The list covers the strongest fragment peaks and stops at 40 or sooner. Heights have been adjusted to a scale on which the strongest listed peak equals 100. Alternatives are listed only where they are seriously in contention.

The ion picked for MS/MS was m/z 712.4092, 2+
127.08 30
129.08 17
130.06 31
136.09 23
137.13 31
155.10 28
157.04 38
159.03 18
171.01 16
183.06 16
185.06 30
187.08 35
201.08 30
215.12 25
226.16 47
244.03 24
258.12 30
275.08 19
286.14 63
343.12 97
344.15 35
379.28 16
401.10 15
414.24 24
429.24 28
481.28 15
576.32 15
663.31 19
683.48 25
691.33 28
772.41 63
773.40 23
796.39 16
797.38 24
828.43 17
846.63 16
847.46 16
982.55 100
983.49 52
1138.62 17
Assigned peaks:
y1 +K(+8.01)	155.10
y3 +HH	429.24
y4 +F	576.32
y6 +PV	772.41
y8 +PI	982.55
y10 +GV	1138.62
y11++ +W	663.31
b2 +VW	286.14
b3 +G	343.12
y1-H2O	137.13
y2-NH3	275.08
a2	258.12
a4	414.24
Imm-W	159.03
y6 isotope	773.40
y8 isotope	983.49
Peptide matches:
#1 VWGVPIPVFHHK(+8.01) (secure)
Formula: C65[13C]6H102N16[15N]2O13 | Precursor mass error: +1.6 ppm | Share of listed intensity explained: 52% | Backbone bonds with an ion: 8 of 11 | Measured neutral mass: 1422.804 Da

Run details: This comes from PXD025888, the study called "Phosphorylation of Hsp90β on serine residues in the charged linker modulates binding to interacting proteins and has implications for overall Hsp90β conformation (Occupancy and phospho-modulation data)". organism=Homo sapiens. Measurements were performed with Orbitrap Fusion as the instrument. Fragment tolerance: 0.5 m/z.